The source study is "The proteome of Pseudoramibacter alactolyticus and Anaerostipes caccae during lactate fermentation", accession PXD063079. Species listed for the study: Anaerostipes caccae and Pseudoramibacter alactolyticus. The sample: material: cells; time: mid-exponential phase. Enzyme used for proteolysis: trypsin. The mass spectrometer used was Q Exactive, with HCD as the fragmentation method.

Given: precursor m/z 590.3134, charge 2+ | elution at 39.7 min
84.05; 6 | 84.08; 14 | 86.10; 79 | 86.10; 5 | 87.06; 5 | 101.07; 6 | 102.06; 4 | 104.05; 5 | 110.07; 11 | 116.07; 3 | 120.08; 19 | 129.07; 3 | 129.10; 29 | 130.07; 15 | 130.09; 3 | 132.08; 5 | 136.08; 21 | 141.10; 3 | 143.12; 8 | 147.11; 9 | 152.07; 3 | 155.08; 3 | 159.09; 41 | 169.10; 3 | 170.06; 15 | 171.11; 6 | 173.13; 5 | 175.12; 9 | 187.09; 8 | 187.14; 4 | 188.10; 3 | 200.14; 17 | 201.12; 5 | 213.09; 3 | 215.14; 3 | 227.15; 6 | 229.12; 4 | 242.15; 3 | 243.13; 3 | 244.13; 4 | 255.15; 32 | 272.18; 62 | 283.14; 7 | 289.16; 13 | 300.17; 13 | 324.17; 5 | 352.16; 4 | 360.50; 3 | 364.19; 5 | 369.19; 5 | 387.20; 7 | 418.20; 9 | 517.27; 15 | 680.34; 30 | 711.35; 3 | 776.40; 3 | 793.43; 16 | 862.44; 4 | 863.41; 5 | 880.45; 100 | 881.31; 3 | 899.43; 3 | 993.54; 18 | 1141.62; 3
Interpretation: WLSLYVENR
Conf.: almost certain, 99%
Alternatives: -
Modifications: none | Molecular formula: C55H82N14O15 | Monoisotopic mass: 1178.6084 Da | Precursor error: +3.3 ppm | Bonds covered: 8 of 8 | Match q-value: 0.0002 | Source protein: Acetolactate synthase small subunit (ilvN, B0M9N9) | Position in protein: 5-13 | Taxon: Anaerostipes caccae | Measured neutral mass: 1178.612 Da | Stretches of unproven order: none
Explained peaks:
m/z 84.05: imm E-18
m/z 86.10: imm L/I
m/z 87.06: imm N
m/z 102.06: imm E
m/z 136.08: imm Y
m/z 159.09: imm W
m/z 173.13: internal LS-28
m/z 175.12: y1
m/z 201.12: internal LS
m/z 229.12: internal VE
m/z 272.18: a2
m/z 289.16: y2
m/z 300.17: b2
m/z 364.19: internal SLY
m/z 369.19: b3-18
m/z 387.20: b3
m/z 418.20: y3
m/z 517.27: y4
m/z 680.34: y5
m/z 776.40: y6-17
m/z 793.43: y6
m/z 862.44: y7-18
m/z 863.41: y7-17
m/z 880.45: y7
m/z 993.54: y8